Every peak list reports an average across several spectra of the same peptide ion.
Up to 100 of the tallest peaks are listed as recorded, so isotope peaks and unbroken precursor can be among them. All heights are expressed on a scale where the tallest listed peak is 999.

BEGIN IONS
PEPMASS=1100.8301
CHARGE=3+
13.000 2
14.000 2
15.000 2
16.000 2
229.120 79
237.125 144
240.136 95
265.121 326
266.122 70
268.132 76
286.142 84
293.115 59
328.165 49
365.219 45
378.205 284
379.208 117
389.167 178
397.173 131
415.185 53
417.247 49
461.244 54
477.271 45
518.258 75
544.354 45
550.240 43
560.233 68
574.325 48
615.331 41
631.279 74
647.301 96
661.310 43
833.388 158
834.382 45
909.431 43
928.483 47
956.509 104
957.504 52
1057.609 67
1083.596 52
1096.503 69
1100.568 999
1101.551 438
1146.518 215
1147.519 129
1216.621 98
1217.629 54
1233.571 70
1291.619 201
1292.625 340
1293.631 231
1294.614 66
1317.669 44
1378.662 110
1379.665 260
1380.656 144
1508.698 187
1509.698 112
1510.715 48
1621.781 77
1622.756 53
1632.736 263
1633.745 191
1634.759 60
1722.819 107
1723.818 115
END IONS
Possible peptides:
* EGVEYAWFNN[+0.9840]VETKPGQGFPTDWENQEK | low
* EGVEYAWFN[+0.9840]NVETKPGQGFPTDWENQEK | low
From protein: Respiratory nitrate reductase 1 beta chain (narH, P11349) | Species: Escherichia coli
Interpreted peaks, taking the likeliest candidate: 518.258 -> y4 | 647.301 -> y5 | 833.388 -> y6 | 1146.518 -> y9 | 1632.736 -> y14 | 1233.571 -> y21++ | 286.142 -> b3 | 415.185 -> b4 | 268.132 -> b3-H2O | 397.173 -> b4-H2O | 560.233 -> b5-H2O | 631.279 -> b6-H2O | 550.240 -> int EYAW | 834.382 -> y6 isotope | 1147.519 -> y9 isotope | 1633.745 -> y14 isotope | 1634.759 -> y14 2nd isotope

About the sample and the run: Sample origin: Escherichia coli. Peptide fragmentation: HCD.